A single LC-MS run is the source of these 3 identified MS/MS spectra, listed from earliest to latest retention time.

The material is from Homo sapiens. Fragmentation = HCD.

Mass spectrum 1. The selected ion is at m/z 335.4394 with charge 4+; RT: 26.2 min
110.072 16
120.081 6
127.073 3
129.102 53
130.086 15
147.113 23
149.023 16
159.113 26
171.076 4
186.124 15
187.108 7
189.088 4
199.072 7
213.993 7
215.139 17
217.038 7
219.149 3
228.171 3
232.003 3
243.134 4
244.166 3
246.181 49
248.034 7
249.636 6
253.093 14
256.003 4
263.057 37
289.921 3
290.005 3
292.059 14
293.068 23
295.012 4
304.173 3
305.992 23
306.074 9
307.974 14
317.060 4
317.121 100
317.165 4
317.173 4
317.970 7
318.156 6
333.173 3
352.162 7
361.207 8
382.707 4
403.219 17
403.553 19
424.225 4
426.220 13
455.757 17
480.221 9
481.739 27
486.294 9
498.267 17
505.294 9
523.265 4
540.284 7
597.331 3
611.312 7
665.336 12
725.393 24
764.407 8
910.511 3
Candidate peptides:
  LESVGKGAVHDVK - almost certain
Annotation: 147.113 -> y1, 246.181 -> y2, 361.207 -> y3, 498.267 -> y4, 249.636 -> y4^2+, 597.331 -> y5, 725.393 -> y7, 910.511 -> y9, 455.757 -> y9^2+, 304.173 -> y9^3+, 505.294 -> y10^2+, 243.134 -> b2, 129.102 -> y1-H2O, 130.086 -> y1-NH3, 228.171 -> y2-H2O, 215.139 -> a2, 352.162 -> internal VHD, 110.072 -> H immonium

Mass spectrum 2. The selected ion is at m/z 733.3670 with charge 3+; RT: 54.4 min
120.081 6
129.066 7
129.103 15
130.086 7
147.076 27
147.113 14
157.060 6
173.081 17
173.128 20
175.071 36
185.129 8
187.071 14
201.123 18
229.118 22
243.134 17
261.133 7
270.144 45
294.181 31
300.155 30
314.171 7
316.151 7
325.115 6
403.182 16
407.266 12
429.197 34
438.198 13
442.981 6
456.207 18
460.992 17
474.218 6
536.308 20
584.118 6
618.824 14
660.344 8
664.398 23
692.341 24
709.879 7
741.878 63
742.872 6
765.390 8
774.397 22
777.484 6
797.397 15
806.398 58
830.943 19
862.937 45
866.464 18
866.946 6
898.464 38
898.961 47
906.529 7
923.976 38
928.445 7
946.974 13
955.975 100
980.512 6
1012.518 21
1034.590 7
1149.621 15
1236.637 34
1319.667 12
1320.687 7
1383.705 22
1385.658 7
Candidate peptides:
  SSIDALEVM(ox)SDQELKELFK - almost certain
Annotation: 147.113 -> y1, 294.181 -> y2, 407.266 -> y3, 536.308 -> y4, 664.398 -> y5, 777.484 -> y6, 906.529 -> y7, 1034.590 -> y8, 1149.621 -> y9, 1236.637 -> y10, 618.824 -> y10^2+, 692.341 -> y11^2+, 741.878 -> y12^2+, 806.398 -> y13^2+, 862.937 -> y14^2+, 898.464 -> y15^2+, 955.975 -> y16^2+, 1012.518 -> y17^2+, 175.071 -> b2, 403.182 -> b4, 474.218 -> b5, 129.103 -> y1-H2O, 130.086 -> y1-NH3, 660.344 -> y11-CH4SO^2+, 709.879 -> y12-CH4SO^2+, 774.397 -> y13-CH4SO^2+, 830.943 -> y14-CH4SO^2+, 866.464 -> y15-CH4SO^2+, 923.976 -> y16-CH4SO^2+, 946.974 -> y16-H2O^2+, 980.512 -> y17-CH4SO^2+, 157.060 -> b2-H2O, 270.144 -> b3-H2O, 456.207 -> b5-H2O, 797.397 -> b8-H2O, 147.076 -> a2, 173.128 -> internal SI-CO, 185.129 -> internal AL, 187.071 -> internal DA, 201.123 -> internal SI, 229.118 -> internal ID, 243.134 -> internal LE, 300.155 -> internal IDA, 314.171 -> internal ALE, 316.151 -> internal SID, 429.197 -> internal DALE, 120.081 -> F immonium, 898.961 -> y15^2+ isotope

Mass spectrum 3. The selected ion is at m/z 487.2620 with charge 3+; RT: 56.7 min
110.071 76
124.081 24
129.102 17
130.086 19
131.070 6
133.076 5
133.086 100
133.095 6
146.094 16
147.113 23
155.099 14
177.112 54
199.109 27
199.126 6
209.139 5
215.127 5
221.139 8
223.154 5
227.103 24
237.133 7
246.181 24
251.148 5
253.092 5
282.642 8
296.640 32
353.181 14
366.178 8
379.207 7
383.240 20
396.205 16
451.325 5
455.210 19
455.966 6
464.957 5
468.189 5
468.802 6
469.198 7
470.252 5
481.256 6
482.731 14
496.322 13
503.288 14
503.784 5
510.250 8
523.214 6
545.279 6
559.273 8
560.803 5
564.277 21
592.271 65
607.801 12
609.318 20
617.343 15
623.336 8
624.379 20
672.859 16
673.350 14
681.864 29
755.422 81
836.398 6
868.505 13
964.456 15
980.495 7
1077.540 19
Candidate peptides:
  PEIDHIMQLHVK - almost certain
Annotation: 147.113 -> y1, 246.181 -> y2, 383.240 -> y3, 496.322 -> y4, 624.379 -> y5, 755.422 -> y6, 868.505 -> y7, 503.288 -> y8^2+, 560.803 -> y9^2+, 617.343 -> y10^2+, 681.864 -> y11^2+, 227.103 -> b2, 455.210 -> b4, 592.271 -> b5, 296.640 -> b5^2+, 353.181 -> b6^2+, 836.398 -> b7, 964.456 -> b8, 482.731 -> b8^2+, 1077.540 -> b9, 607.801 -> b10^2+, 129.102 -> y1-H2O, 130.086 -> y1-NH3, 672.859 -> y11-H2O^2+, 673.350 -> y11-NH3^2+, 199.109 -> a2, 564.277 -> a5, 481.256 -> precursor-H2O^3+, 209.139 -> internal HV-CO, 223.154 -> internal HI-CO, 237.133 -> internal HV, 251.148 -> internal HI, 253.092 -> internal DH, 366.178 -> internal IDH, 379.207 -> internal QLH, 510.250 -> internal HIMQ, 110.071 -> H immonium